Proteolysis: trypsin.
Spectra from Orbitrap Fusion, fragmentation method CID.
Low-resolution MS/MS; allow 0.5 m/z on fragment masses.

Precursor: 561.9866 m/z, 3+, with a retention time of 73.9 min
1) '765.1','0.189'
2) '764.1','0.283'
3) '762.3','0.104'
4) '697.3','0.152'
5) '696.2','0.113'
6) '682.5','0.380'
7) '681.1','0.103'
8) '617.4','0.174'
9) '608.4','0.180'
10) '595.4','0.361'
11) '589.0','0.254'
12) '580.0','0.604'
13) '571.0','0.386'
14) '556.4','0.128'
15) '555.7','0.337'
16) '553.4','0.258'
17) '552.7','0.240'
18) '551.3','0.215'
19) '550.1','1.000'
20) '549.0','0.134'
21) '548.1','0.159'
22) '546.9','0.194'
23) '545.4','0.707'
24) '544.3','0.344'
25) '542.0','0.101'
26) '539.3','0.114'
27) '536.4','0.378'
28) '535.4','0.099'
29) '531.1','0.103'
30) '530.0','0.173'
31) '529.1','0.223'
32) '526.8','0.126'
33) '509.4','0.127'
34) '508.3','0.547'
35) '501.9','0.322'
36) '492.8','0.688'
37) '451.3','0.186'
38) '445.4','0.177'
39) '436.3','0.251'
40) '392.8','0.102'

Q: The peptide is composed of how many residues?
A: The peptide has 11 residues.

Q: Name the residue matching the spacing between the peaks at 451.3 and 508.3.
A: A gap of 57.0 fits glycine (G), residue mass 57.0.

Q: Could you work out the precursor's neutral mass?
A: 1682.938 Da = 3 × (m/z − 1.00728).

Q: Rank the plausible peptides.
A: [+304.2071]-HSSSVSLSSGK[+304.2071]
Chance of being right: 99%
Other candidates: nothing close

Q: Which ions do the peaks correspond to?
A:
b6^2+	445.4
y1	451.3
b7^2+	501.9
y2	508.3
y2 isotope	509.4
b8^2+	545.4
b9^2+	589.0
y3	595.4
b10^2+	617.4
y4	682.5

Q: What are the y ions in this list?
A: y1, y2, y3 and y4.